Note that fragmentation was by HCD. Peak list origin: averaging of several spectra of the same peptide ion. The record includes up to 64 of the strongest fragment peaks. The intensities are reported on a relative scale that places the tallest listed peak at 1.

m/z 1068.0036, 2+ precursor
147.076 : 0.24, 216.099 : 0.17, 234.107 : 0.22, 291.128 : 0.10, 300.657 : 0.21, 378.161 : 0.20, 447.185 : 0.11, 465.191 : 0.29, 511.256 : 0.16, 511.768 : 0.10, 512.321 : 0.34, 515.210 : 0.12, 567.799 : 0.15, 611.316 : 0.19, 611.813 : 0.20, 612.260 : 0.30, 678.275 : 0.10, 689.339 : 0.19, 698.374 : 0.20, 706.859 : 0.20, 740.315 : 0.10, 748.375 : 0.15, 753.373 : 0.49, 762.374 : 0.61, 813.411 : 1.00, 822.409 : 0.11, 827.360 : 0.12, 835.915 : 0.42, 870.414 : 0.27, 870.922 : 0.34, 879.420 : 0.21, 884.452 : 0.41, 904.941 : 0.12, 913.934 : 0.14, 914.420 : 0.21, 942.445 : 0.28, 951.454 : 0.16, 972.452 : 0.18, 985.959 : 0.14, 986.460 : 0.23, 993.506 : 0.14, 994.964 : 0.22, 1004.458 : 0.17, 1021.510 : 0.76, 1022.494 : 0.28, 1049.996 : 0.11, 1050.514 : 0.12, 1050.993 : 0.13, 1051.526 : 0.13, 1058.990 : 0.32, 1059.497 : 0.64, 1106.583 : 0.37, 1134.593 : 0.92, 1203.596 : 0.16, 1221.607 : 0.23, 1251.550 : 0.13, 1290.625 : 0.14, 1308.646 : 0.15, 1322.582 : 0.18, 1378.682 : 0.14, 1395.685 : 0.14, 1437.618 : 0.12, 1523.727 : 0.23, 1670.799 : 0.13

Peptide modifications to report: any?
No, there is none to report.

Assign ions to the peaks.
mz,ion
147.076,y(1)
216.099,y(2)-H2O
234.107,y(2)
291.128,y(3)
378.161,y(4)
447.185,y(5)-H2O
465.191,y(5)
512.321,b(4)
567.799,b(10)++
611.316,b(11)++
611.813,b(11)++ M+1
612.260,y(6)
689.339,b(13)-H2O++
698.374,b(6)
740.315,y(7)
753.373,b(14)-H2O++
762.374,b(14)++
813.411,b(7)
827.360,y(8)
835.915,b(15)++
870.414,b(16)-H2O++
870.922,b(16)-NH3++
879.420,b(16)++
884.452,b(8)
913.934,b(17)-H2O++
942.445,b(18)-H2O++
951.454,b(18)++
985.959,b(19)-H2O++
986.460,b(19)-NH3++
993.506,a(9)
994.964,b(19)++
1004.458,b(9)-NH3
1021.510,b(9)
1058.990,parent-H2O++
1059.497,parent-NH3++
1106.583,a(10)
1134.593,b(10)
1203.596,b(11)-H2O
1221.607,b(11)
1251.550,y(12)
1290.625,b(12)-H2O
1308.646,b(12)
1322.582,y(13)
1378.682,b(13)-NH3
1395.685,b(13)
1437.618,y(14)
1523.727,b(14)
1670.799,b(15)

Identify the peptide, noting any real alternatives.
RLLEGEDAHLSSSQFSSGSQ (99%)